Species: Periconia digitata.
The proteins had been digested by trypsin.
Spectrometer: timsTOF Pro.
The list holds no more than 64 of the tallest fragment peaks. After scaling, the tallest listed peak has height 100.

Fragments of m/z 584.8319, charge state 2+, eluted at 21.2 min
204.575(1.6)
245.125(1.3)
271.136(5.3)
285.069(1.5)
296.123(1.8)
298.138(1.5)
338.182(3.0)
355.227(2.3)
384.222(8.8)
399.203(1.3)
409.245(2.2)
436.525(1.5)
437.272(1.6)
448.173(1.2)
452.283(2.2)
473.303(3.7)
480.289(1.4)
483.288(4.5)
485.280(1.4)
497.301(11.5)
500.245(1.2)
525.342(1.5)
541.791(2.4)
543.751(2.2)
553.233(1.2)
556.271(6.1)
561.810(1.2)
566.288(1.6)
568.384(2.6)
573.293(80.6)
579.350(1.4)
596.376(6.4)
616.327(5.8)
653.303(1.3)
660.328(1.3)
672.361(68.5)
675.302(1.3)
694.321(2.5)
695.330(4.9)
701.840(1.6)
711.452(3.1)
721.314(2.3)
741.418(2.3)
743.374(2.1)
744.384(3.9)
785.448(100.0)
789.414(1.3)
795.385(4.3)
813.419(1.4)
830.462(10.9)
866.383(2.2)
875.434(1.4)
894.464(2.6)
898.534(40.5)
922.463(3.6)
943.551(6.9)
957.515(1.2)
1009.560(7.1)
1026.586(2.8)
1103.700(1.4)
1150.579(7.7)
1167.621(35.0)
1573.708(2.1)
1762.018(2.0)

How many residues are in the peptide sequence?
11 residues in total.

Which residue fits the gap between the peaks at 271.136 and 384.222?
With a residue mass of 113.084, leucine or isoleucine (L/I) matches the gap of 113.086.

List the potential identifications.
AAQILVPTAER (confidence 0.99)

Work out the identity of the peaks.
b3 at 271.136, b4 at 384.222, b5-NH3 at 480.289, b5 at 497.301, y5-NH3 at 556.271, y5 at 573.293, b6-NH3 at 579.350, b6 at 596.376, y6 at 672.361, y7 at 785.448, y8 at 898.534, y9-NH3 at 1009.560, y9 at 1026.586

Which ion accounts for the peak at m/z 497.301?
The m/z 497.301 peak is b5, meaning the first 5 residues (AAQIL), charge 1+.